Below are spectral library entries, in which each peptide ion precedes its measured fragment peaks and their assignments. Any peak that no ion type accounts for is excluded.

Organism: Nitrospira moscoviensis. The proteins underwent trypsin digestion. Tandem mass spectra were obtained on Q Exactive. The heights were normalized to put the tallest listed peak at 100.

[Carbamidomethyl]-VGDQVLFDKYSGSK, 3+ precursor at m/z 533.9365
120.080 [17] <Imm-F>
129.102 [100] <a1>
130.085 [9] <y1-NH3>
136.075 [20] <Imm-Y>
147.112 [9] <y1>
214.117 [4] <b2>
301.113 [19] <internal-GDQ>
378.197 [7] <y4>
457.202 [6] <b4>
466.228 [6] <y8(2+)>
541.258 [10] <y5>
556.263 [7] <b5>
722.355 [5] <y13(2+)>
784.380 [6] <y7>
931.445 [15] <b8>
1044.529 [9] <y9>
Certainty: fairly confident

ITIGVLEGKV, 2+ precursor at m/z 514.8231
72.082 [20] <Imm-V>
74.061 [3] <Imm-T>
84.045 [7] <Imm-E-H2O>
84.082 [9] <Imm-K-NH3>
86.097 [100] <Imm-L/I>
102.056 [5] <Imm-E>
171.113 [3] <internal-IG>
186.124 [10] <internal-GK>
187.144 [23] <a2>
197.129 [9] <b2-H2O>
213.160 [2] <internal-VL>
215.139 [23] <b2>
225.125 [1] <internal-LE-H2O>
243.134 [7] <internal-LE>
246.181 [3] <y2>
270.181 [7] <internal-IGV>
297.157 [2] <internal-EGK-H2O>
300.156 [3] <internal-LEG>
303.203 [7] <y3>
310.211 [2] <b3-H2O>
315.168 [2] <internal-EGK>
371.228 [2] <internal-TIGV>
399.224 [3] <internal-GVLE>
414.236 [3] <y4-H2O>
428.251 [2] <internal-LEGK>
432.246 [4] <y4>
545.333 [4] <y5>
701.421 [6] <y7>
814.505 [3] <y8>
915.544 [2] <y9>
Certainty: confident

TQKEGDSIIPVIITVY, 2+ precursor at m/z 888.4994
136.076 [12] <Imm-Y>
182.081 [11] <y1>
230.114 [18] <b2>
281.149 [15] <y2>
310.213 [100] <internal-IPV>
358.210 [6] <b3>
411.262 [5] <internal-SIIP>
423.296 [17] <internal-IIPV>
487.252 [11] <b4>
524.347 [10] <internal-PVIIT>
535.283 [10] <b10(2+)>
584.817 [7] <b11(2+)>
659.307 [8] <b6>
841.400 [8] <b8-H2O>
859.417 [23] <b8>
954.493 [11] <b9-H2O>
972.501 [56] <b9>
1168.620 [26] <b11>
1281.705 [9] <b12>
Certainty: confident

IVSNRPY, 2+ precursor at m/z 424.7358
60.045 [3] <Imm-S>
70.066 [7] <Imm-P>
72.082 [38] <Imm-V>
86.097 [100] <Imm-L/I>
112.088 [3] <Imm-R-NH3>
136.076 [2] <Imm-Y>
185.165 [40] <a2>
202.084 [2] <internal-SN>
213.160 [7] <b2>
279.135 [7] <y2>
358.184 [9] <internal-SNR>
418.211 [2] <y3-NH3>
457.251 [1] <internal-VSNR>
549.277 [1] <y4>
636.311 [23] <y5>
735.379 [4] <y6>
Certainty: fairly confident